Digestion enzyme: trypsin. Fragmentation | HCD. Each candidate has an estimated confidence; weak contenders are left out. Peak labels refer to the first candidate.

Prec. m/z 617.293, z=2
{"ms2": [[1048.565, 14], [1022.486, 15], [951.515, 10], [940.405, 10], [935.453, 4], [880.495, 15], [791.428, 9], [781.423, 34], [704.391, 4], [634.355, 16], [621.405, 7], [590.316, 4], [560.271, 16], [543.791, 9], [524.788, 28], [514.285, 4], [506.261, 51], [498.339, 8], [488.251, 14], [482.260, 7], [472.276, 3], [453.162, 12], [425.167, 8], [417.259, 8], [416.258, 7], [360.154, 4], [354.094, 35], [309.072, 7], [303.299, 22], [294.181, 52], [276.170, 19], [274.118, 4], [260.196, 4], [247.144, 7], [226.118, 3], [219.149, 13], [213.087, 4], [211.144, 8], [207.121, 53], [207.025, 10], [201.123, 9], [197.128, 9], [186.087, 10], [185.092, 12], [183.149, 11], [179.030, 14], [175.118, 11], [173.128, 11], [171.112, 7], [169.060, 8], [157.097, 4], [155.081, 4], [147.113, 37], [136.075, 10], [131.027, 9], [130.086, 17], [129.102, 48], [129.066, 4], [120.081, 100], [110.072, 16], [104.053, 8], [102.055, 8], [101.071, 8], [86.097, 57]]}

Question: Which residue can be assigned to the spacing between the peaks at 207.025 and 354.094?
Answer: The spacing comes out at 147.069. That corresponds to phenylalanine (F), residue mass 147.068.

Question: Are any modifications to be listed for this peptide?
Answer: Yes. Mods: methylthio (MMTS) blocking on C2.

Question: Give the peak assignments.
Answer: 147.113 (y1) | 294.181 (y2) | 506.261 (y4) | 634.355 (y5) | 781.423 (y6) | 880.495 (y7) | 514.285 (y8(2+)) | 207.025 (b2) | 354.094 (b3) | 453.162 (b4) | 940.405 (b8) | 129.102 (y1-H2O) | 130.086 (y1-NH3) | 276.170 (y2-H2O) | 488.251 (y4-H2O) | 179.030 (a2) | 425.167 (a4) | 185.092 (int. PD-CO) | 213.087 (int. PD) | 219.149 (int. FV-CO) | 247.144 (int. FV) | 360.154 (int. PDF) | 120.081 (F immonium)

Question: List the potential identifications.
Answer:
* GC(mmts)FVFKPDFK - firm, 99%

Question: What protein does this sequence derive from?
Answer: Origin recognition complex subunit 3 (Orc3, Q9JK30), residues 16 to 25.

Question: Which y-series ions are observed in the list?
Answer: y1, y2, y4, y5, y6, y7 and y8.